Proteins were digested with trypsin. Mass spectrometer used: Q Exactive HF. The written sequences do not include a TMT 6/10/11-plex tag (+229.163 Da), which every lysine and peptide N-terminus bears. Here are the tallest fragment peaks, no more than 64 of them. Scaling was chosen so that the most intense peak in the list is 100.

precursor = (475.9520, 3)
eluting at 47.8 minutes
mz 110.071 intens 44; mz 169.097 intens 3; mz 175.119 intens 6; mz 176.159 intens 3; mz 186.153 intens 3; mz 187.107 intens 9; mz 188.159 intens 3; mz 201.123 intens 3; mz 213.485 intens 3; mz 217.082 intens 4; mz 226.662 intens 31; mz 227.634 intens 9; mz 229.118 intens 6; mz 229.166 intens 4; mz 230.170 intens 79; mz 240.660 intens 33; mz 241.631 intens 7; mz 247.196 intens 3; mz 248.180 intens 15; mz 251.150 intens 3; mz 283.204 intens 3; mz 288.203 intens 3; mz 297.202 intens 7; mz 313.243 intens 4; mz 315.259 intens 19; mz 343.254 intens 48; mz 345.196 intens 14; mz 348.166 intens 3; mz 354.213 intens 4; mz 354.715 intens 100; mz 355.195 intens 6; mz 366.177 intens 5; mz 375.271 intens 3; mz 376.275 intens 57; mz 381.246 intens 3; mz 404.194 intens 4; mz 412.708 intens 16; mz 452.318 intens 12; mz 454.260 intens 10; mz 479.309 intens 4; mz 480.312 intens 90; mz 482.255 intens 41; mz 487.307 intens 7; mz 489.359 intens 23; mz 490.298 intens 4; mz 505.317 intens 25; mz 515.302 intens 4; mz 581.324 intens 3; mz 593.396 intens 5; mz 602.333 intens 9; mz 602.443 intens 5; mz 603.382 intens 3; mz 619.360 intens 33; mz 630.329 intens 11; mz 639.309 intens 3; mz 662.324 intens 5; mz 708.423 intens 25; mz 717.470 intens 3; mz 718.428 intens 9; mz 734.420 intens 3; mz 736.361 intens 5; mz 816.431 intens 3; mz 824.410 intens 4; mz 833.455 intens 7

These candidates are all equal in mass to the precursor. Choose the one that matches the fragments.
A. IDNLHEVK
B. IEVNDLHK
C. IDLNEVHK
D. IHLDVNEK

IHLDVNEK, candidate D. Number of matched b and y ions: 2 for A, 2 for B, 2 for C and 12 for D.

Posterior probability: 99%
Fragment annotation:
b4(2+) 354.715
b2 480.312
intact tag 230.170
y1 376.275
b1 343.254
Imm-H 110.071
b2(2+) 240.660
y3 619.360
b4 708.423
y2 505.317
a1 315.259
a2 452.318
y3-17 602.333
y4 718.428
y5 833.455
b3(2+) 297.202
y2-18 487.307
internal-LD 229.118
b3 593.396
internal-HLD 366.177
y5-17 816.431
internal-LD-28 201.123
internal-HL 251.150